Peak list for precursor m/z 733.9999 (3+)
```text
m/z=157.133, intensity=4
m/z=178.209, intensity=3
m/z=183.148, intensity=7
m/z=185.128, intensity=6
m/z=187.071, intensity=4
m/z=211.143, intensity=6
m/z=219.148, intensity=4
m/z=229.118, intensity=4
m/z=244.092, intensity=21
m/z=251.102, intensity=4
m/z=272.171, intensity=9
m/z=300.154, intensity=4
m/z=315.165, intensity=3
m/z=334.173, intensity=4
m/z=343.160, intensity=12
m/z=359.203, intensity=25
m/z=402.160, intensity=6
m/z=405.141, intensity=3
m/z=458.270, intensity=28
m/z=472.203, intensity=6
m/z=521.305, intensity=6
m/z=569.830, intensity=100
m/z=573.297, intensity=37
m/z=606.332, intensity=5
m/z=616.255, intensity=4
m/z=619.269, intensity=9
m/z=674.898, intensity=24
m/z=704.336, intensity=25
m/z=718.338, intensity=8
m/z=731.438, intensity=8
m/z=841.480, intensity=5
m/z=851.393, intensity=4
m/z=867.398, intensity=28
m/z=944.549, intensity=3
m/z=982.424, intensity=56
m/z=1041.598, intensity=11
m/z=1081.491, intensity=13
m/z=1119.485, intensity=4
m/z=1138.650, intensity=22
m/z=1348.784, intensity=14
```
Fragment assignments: int GE (187.071), int EV (229.118), b3 (244.092), y2 (272.171), a4 (315.165), int FVS (334.173), b4 (343.160), y3 (359.203), int SADQ (402.160), y4 (458.270), b5 (472.203), y5 (573.297), b6 (619.269), y6 (704.336), b7 (718.338), y7 (867.398), y8 (982.424), y9 (1081.491), b11 (1119.485)
Top candidate: GGEVEFVSADQVDYMDVSPR - very high, 99%
Mods: none; Molecular formula: C94H142N24O35S; Theoretical neutral mass: 2198.9790 Da; Explained intensity: 55%; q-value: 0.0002; Protein match: DNA-directed RNA polymerase subunit beta (rpoB, P60281); Protein positions: 556-575; Taxon: Mycolicibacterium smegmatis; Measured neutral mass: 2198.978 Da; Stretches of unproven order: G1-E3, S8-Q11, P19-R20

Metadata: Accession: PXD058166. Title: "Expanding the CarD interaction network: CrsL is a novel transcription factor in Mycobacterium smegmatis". The biological source of the sample is Mycolicibacterium smegmatis. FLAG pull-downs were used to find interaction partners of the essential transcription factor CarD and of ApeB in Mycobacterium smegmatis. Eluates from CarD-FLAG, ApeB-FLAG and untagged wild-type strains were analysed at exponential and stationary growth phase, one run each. The sample: material: cells; genotype: CarD-FLAG; treatment: anhydrotetracycline induction; dose: 1 ng/mL anhydrotetracycline; time: exponential phase (6 h); medium: Middlebrook 7H9 with 0.2% glycerol and 0.05% Tween 80; extract: anti-FLAG immunoprecipitation eluate. Enzyme used for proteolysis: trypsin. For these measurements the instrument was Orbitrap Fusion Lumos and fragmentation was done by HCD.